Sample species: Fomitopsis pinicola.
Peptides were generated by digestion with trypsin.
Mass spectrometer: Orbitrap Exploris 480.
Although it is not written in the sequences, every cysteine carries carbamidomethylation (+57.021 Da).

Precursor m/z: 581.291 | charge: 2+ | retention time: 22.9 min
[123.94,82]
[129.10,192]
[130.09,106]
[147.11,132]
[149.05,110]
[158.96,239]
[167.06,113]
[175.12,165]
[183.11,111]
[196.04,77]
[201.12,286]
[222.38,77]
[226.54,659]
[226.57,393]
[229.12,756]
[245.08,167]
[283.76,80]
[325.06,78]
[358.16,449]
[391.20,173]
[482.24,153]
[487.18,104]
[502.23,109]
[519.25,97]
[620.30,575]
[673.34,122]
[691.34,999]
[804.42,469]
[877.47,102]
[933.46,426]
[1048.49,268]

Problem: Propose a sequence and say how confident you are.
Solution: LDELATQSER, 99%

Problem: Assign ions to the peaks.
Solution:
691.34	y6
229.12	b2
620.30	y5
804.42	y7
358.16	b3
933.46	y8
201.12	a2
1048.49	y9
391.20	y3
245.08	DE internal
175.12	y1
502.23	y4-NH3
519.25	y4

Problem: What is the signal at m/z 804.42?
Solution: Peak m/z 804.42 -> y7: the last 7 residues (LATQSER), charge 1+.

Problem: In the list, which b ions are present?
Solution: b2 and b3.

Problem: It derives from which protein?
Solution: NAD-binding protein (FOMPIDRAFT_74290, S8G0S5, Fomitopsis schrenkii), residues 50 to 59.

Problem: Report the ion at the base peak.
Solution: The peak at m/z 691.34 belongs to y6, i.e. the last 6 residues (ATQSER), charge 1+.